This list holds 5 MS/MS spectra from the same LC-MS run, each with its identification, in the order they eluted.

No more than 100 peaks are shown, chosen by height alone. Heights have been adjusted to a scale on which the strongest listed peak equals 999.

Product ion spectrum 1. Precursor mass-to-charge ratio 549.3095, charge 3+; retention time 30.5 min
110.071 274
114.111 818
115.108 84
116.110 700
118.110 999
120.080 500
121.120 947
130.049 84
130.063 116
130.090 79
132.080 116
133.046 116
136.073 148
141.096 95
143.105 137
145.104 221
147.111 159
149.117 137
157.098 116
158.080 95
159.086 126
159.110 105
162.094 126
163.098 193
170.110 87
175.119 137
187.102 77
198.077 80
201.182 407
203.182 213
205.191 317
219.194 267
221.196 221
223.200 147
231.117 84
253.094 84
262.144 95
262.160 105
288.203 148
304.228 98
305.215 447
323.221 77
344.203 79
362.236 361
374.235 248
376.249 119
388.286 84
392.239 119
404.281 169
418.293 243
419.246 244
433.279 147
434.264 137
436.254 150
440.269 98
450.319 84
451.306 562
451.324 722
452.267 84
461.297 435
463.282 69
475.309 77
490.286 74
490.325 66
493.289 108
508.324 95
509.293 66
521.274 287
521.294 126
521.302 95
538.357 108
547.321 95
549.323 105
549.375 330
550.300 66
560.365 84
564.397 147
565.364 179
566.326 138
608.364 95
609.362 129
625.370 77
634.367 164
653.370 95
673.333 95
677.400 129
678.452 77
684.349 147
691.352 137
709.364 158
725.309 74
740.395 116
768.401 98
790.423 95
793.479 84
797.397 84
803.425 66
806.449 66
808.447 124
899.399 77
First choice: (itraq8)-GVFC(cam)AGADLK(itraq8)
Match probability: 90%
Mass error: -3.2 ppm; Bonds covered: 6 of 9
Peak assignments:
mz,ion
114.111,reporter ion
115.108,reporter ion
116.110,reporter ion
118.110,reporter ion
121.120,reporter ion
305.215,intact tag
362.236,b1
451.324,y1
461.297,b2
564.397,y2
608.364,b3
768.401,b4

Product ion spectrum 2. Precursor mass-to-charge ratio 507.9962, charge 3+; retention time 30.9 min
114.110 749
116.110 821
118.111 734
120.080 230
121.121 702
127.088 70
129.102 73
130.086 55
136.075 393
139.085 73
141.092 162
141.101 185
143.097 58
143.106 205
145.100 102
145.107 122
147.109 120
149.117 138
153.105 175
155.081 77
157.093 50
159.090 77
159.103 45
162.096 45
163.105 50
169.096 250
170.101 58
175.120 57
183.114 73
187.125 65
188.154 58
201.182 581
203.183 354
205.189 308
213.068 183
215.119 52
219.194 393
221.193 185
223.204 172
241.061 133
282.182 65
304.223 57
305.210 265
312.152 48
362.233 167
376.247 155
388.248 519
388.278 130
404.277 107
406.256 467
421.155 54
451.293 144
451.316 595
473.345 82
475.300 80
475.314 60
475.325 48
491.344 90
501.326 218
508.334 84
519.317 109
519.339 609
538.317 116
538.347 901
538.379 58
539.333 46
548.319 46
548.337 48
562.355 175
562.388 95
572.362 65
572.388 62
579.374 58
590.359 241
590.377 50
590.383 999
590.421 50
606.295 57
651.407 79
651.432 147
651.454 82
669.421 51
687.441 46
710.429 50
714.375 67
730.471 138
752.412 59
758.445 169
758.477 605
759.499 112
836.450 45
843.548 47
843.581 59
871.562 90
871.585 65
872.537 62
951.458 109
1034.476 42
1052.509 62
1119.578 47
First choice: (itraq8)-TIAPALISK(itraq8)
Match probability: 99%
Mass error: -5.5 ppm; Bonds covered: 8 of 8
Peak assignments:
mz,ion
114.110,reporter ion
116.110,reporter ion
118.111,reporter ion
121.121,reporter ion
282.182,int IAP
305.210,intact tag
406.256,b1
451.316,y1
491.344,a2
501.326,b2-18
519.339,b2
538.347,y2
562.388,a3
572.362,b3-18
590.383,b3
651.432,y3
669.421,b4-18
687.441,b4
730.471,a5
758.477,b5
871.562,b6

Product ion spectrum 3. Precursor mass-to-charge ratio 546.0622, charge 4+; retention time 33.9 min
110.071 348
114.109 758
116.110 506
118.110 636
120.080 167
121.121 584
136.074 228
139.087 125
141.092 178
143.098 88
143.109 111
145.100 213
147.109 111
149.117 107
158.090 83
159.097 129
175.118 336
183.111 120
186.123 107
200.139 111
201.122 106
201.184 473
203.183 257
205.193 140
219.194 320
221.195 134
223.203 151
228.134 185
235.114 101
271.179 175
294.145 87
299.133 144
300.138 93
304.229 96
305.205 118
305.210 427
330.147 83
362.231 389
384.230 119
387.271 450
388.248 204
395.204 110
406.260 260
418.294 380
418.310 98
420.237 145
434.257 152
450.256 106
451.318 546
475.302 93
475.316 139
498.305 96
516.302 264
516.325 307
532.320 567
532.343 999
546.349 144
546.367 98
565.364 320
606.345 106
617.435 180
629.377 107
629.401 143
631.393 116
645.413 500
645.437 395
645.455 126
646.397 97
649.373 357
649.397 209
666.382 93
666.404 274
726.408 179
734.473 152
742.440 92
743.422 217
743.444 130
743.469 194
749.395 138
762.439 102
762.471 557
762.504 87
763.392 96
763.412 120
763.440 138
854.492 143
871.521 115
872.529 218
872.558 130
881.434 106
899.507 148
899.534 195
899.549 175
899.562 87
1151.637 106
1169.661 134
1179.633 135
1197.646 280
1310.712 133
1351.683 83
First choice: (itraq8)-TVSGIHPSNIQNLEVLR
Match probability: 99%
Mass error: -1.1 ppm; Bonds covered: 10 of 16
Peak assignments:
mz,ion
110.071,immonium H
114.109,reporter ion
116.110,reporter ion
118.110,reporter ion
121.121,reporter ion
158.090,y1-17
175.118,y1
271.179,y2-17
299.133,int PSN
305.210,intact tag
387.271,y3
395.204,int SGIH
406.260,b1
498.305,y4-18
629.401,y5
649.373,b4
726.408,y6-17
734.473,a5
743.444,y6
762.471,b5
899.534,b6
1169.661,a9
1179.633,b9-18
1197.646,b9
1310.712,b10

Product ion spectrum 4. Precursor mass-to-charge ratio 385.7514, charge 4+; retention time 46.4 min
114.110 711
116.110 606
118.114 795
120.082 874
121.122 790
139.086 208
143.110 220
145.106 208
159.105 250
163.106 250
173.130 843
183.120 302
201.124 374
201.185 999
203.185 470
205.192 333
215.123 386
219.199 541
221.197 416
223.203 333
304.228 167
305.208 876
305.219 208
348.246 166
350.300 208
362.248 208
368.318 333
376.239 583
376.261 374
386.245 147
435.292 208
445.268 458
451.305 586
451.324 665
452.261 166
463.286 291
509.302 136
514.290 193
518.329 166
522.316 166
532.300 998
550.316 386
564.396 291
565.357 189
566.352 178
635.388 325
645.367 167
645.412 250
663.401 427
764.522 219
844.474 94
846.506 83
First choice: (itraq8)-ASSLISLLK(itraq8)
Match probability: 99%
Mass error: -6.0 ppm; Bonds covered: 6 of 8
Peak assignments:
mz,ion
114.110,reporter ion
116.110,reporter ion
118.114,reporter ion
121.122,reporter ion
435.292,a2
445.268,b2-18
451.324,y1
463.286,b2
522.316,a3
532.300,b3-18
550.316,b3
564.396,y2
663.401,b4
764.522,y4

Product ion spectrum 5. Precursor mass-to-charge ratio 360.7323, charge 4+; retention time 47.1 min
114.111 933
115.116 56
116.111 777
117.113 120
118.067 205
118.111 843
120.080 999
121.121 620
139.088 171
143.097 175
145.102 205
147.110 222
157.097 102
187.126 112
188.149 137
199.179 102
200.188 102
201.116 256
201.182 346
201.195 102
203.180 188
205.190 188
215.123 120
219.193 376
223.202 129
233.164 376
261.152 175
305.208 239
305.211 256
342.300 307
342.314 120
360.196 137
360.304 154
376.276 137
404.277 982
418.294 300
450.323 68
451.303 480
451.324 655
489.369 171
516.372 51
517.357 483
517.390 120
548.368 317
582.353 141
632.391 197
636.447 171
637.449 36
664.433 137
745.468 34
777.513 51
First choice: (itraq8)-IVDLIMK(itraq8)
Match probability: 98%
Mass error: -2.9 ppm; Bonds covered: 6 of 6
Peak assignments:
mz,ion
114.111,reporter ion
115.116,reporter ion
116.111,reporter ion
117.113,reporter ion
118.111,reporter ion
121.121,reporter ion
305.211,intact tag
418.294,b1
451.324,y1
489.369,a2
517.357,b2
582.353,y2
632.391,b3
745.468,b4

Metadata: Organism(s): Felis catus. Conditions of this sample: time: 7 days post-infection. The peptides come from proteins digested with trypsin. For these measurements the instrument was TripleTOF 5600.